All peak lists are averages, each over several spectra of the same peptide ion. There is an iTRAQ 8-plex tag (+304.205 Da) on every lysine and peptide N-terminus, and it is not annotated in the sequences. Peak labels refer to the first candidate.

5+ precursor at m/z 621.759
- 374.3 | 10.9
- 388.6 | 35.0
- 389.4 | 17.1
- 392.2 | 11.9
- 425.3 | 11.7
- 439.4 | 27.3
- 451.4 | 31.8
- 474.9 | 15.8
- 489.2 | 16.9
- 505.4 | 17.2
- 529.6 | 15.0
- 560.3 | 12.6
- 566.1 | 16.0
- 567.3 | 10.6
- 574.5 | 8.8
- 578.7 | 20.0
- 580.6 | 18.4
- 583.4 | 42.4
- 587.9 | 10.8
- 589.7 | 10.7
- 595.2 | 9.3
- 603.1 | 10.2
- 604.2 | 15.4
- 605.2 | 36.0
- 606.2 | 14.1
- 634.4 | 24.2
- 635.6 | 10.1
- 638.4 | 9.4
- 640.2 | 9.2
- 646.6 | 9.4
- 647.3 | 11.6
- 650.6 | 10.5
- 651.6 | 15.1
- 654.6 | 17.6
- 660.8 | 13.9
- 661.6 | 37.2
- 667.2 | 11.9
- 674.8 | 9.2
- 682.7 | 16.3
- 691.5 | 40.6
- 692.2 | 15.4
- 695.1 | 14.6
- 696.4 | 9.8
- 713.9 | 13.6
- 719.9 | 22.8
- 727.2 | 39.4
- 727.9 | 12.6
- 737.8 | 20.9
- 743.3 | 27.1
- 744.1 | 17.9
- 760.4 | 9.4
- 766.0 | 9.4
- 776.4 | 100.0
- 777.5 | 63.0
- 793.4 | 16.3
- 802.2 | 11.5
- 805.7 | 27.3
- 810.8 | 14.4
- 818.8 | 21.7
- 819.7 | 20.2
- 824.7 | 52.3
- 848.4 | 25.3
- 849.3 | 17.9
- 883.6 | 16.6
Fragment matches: {"451.4": "y1 +K", "776.4": "y4 +PVE", "661.6": "y6^2 +LK", "824.7": "y16^3", "392.2": "b1 +S", "505.4": "b2 +L", "634.4": "b3 +E", "691.5": "b4 +G", "605.2": "y5^2 or y10^3", "635.6": "b3 13C", "777.5": "y4 13C"}
Best match: SLEGWADETLLTYLKPVEK
Certainty: high, 99%
Modified residues: only the fixed ones | Chemical formula: C122[13C]21H230N31[15N]3O41 | Share of listed intensity explained: 33% | Bond coverage: 7 of 18 | Source protein: Stearoyl-[acyl-carrier-protein] 9-desaturase 5, chloroplastic (S-ACP-DES5, Q9M879) | Residues: 74-92

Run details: The sample was obtained from Arabidopsis thaliana. Ions fragmented via CID. MS2 resolution: low (0.5 m/z tolerance).